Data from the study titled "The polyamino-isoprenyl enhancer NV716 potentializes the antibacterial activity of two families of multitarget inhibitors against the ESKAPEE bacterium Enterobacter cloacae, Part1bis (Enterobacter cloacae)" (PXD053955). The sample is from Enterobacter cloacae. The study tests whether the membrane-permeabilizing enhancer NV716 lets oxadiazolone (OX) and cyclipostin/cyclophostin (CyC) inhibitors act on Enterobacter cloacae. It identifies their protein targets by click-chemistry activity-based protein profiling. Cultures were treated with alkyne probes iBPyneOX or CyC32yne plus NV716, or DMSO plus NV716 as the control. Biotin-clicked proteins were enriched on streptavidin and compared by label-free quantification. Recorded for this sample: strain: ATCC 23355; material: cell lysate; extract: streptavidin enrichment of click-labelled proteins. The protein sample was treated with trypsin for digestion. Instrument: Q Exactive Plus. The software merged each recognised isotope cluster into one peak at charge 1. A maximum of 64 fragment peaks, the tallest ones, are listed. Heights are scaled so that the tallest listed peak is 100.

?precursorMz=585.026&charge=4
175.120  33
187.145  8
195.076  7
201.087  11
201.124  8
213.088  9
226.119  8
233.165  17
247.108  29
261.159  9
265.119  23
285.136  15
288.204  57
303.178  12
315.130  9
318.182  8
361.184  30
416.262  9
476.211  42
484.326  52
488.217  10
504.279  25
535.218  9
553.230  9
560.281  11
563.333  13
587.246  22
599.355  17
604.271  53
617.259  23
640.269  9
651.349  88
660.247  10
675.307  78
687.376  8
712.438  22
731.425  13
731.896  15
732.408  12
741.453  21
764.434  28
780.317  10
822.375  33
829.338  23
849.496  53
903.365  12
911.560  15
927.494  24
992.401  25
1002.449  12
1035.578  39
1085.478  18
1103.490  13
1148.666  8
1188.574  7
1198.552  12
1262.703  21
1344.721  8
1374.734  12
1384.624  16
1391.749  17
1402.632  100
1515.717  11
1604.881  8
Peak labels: y1 (175.12); b2 (285.14); int AQD (315.13); y3 (361.18); y4 (476.21); y5-NH3 (587.25); y5 (604.27); b5 (660.25); y6 (675.31); y7 (822.38); b7 (903.37); b9-H2O (1085.48); b9 (1103.49); b10-H2O (1198.55); b12-H2O (1384.62); b12 (1402.63); b13 (1515.72)
Potential peptides: {"HFDEMKDVTIADLFAQDADR": "99%"}
Modified residues: none
Bonds covered: 11 of 19
Residues whose order the peaks leave open: H1-F2, D3-M5, K6-D7, V8-T9, I10-D12, A18-D19